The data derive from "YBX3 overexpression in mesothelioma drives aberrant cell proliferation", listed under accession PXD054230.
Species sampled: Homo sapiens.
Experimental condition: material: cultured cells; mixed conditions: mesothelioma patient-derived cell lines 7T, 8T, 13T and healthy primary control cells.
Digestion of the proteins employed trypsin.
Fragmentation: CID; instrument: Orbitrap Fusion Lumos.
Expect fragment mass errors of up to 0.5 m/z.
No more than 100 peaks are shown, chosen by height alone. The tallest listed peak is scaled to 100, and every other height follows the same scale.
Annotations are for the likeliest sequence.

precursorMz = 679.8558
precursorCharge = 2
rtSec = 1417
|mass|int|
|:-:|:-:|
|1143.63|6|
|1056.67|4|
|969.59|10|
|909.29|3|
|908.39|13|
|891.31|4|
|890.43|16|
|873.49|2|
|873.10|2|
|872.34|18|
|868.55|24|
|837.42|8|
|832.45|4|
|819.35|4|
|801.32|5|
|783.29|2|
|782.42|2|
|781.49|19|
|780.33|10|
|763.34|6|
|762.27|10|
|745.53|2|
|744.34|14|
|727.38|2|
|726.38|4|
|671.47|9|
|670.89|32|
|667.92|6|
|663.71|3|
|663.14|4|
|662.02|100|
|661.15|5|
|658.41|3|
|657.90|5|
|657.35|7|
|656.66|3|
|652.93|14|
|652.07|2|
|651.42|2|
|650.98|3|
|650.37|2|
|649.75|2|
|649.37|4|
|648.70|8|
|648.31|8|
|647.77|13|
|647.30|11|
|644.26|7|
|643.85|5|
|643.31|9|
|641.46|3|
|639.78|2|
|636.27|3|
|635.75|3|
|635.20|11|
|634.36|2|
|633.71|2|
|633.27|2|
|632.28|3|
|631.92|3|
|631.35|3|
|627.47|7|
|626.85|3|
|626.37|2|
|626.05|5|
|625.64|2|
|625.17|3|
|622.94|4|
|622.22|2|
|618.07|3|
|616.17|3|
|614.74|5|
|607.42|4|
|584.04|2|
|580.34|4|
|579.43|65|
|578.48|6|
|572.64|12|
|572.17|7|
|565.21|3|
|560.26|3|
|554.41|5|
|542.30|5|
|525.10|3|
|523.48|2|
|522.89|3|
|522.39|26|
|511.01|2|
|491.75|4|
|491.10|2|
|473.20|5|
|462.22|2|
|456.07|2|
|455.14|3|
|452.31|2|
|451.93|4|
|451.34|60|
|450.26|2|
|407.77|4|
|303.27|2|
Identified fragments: 451.34 y1; 473.20 b5-H2O; 522.39 y2; 560.26 b6-H2O; 572.64 y9 2+; 579.43 y3; 580.34 y3 13C; 670.89 precursor-H2O 2+; 762.27 b8-H2O; 780.33 b8; 781.49 y5; 782.42 y5 13C; 819.35 b9-H2O; 837.42 b9; 868.55 y6; 890.43 b10-H2O; 908.39 b10; 909.29 b10 13C; 969.59 y7; 1056.67 y8; 1143.63 y9
Top candidate: SQSSTSTTGAK[TMTpro] [very strong, 99%]
Chemical formula: C48[13C]7H96N14[15N]2O23
Calculated mass: 1357.7010 Da
Bonds covered: 8 of 10
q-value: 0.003
Source protein: DNA topoisomerase 2-alpha (TOP2A, P11388)
Residues: 1423-1433
Neutral mass: 1357.697 Da
Residues whose order the peaks leave open: S1-Q2